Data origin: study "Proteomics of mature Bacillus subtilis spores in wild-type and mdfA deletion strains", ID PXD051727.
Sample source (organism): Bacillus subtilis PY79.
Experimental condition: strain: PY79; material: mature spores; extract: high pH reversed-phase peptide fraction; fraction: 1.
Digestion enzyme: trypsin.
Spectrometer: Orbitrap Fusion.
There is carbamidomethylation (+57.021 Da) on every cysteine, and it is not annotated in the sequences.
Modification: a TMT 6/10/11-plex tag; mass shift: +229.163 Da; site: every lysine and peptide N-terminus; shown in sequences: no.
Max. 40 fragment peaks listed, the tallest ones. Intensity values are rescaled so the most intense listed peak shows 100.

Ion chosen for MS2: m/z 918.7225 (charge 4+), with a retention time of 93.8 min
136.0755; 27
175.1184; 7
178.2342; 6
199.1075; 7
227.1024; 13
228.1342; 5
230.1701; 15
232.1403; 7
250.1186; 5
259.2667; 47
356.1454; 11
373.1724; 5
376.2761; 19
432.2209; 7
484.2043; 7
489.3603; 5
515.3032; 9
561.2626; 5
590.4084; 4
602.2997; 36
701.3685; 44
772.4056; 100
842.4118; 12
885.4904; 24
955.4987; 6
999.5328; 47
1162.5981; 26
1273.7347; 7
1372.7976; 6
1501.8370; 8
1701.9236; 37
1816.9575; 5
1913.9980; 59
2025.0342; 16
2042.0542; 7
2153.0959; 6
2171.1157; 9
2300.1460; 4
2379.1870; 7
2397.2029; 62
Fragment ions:
- 772.4056: b_6
- 2397.2029: y_19
- 1913.9980: y_15
- 999.5328: b_8
- 701.3685: b_5
- 1701.9236: y_13
- 602.2997: b_4
- 136.0755: Imm-Y
- 1162.5981: b_9
- 885.4904: b_7
- 2025.0342: y_16-17
- 230.1701: tag ion
- 227.1024: int PE
- 356.1454: int PEE
- 2171.1157: y_17
- 1501.8370: y_11
- 199.1075: int PE-28
- 484.2043: int PEEQ
- 432.2209: y_4
- 175.1184: y_1
- 232.1403: y_2
- 2042.0542: y_16
- 2379.1870: y_19-18
- 1273.7347: y_9
- 1372.7976: y_10
- 2153.0959: y_17-18
- 228.1342: int IN
- 1816.9575: y_14
- 561.2626: y_5
- 2300.1460: y_18
Candidates, best first: {"EGADVAINYLPEEQPDAEEVKELIEAEGR": "secure"}
Mods: only the fixed ones; Elemental formula: C154[13C]8H257N37[15N]2O57; Theoretical neutral mass: 3670.8620 Da; Mass error: -0.3 ppm; Protein: Uncharacterized oxidoreductase YhxD (yhxD, P40398); Neutral mass: 3670.861 Da; Stretches of unproven order: E1-D4, A17-E18, K21-I24, A26-E27